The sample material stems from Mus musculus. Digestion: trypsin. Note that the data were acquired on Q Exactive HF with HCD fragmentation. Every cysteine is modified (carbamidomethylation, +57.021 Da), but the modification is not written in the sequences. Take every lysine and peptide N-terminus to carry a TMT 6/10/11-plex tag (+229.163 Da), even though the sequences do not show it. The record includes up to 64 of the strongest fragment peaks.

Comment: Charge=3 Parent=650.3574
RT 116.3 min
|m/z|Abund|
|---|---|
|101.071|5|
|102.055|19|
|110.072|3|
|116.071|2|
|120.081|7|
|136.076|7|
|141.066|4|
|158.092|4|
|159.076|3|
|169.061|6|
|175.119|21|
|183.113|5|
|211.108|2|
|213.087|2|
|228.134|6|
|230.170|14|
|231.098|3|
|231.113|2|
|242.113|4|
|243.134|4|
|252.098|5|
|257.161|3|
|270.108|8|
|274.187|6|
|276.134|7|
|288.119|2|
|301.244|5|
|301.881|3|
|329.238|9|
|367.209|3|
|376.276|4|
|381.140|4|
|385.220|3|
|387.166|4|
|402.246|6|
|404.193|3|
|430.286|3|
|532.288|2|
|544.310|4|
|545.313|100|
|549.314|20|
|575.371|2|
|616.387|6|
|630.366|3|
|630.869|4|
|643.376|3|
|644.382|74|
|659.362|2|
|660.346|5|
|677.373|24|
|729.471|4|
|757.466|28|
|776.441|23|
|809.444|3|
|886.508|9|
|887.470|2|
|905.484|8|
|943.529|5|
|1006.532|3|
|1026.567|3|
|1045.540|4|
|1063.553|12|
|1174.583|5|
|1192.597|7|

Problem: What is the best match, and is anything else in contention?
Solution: VTDVIEGTEVQFQVR 99%

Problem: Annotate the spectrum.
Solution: immonium Q 101.071; immonium E 102.055; immonium F 120.081; int(GT-H2O) 141.066; y1-NH3 158.092; int(GT) 159.076; y1 175.119; int(TE-H2O) 213.087; int(VQ) 228.134; intact tag 230.170; int(TE) 231.098; int(IE) 243.134; y2-NH3 257.161; int(EGT-H2O) 270.108; y2 274.187; int(QF) 276.134; int(EGT) 288.119; a1 301.244; b1 329.238; y3-NH3 385.220; y3 402.246; int(QFQ) 404.193; b2 430.286; b3 545.313; y4 549.314; a4 616.387; b4 644.382; y5-NH3 660.346; y5 677.373; a5 729.471; b5 757.466; y6 776.441; b6 886.508; y7-H2O 887.470; y7 905.484; b7 943.529; y8 1006.532; b8-H2O 1026.567; y9-H2O 1045.540; y9 1063.553; y10-H2O 1174.583; y10 1192.597

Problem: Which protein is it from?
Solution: Titin (Ttn, A2ASS6), residues 16034 to 16048.

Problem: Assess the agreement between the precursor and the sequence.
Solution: Calculated m/z: 650.3562; error: +1.8 ppm.